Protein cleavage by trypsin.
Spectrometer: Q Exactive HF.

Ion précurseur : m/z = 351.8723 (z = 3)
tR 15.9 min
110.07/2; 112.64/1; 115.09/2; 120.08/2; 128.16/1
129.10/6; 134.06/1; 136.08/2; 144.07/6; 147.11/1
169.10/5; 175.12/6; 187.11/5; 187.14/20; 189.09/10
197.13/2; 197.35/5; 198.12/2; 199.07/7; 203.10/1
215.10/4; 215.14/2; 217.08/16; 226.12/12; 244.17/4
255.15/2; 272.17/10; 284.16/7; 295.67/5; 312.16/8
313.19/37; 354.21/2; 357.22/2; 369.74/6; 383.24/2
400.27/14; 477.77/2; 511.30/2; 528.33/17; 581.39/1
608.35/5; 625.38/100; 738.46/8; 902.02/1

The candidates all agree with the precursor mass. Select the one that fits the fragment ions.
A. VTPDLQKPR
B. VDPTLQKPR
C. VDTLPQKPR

It's C: VDTLPQKPR.

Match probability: 99%
Peak labels:
- y1, 175.12
- a2, 187.11
- internal-TL-CO, 187.14
- internal-DT-CO, 189.09
- internal-TL-H2O, 197.13
- internal-PQ-CO, 198.12
- internal-DT-H2O, 199.07
- b2, 215.10
- internal-TL, 215.14
- internal-DT, 217.08
- internal-PQ, 226.12
- y2-NH3, 255.15
- y2, 272.17
- y5^2, 313.19
- internal-PQK, 354.21
- y6^2, 369.74
- y3-NH3, 383.24
- y3, 400.27
- y8^2, 477.77
- y4-NH3, 511.30
- y4, 528.33
- y5-NH3, 608.35
- y5, 625.38
- y6, 738.46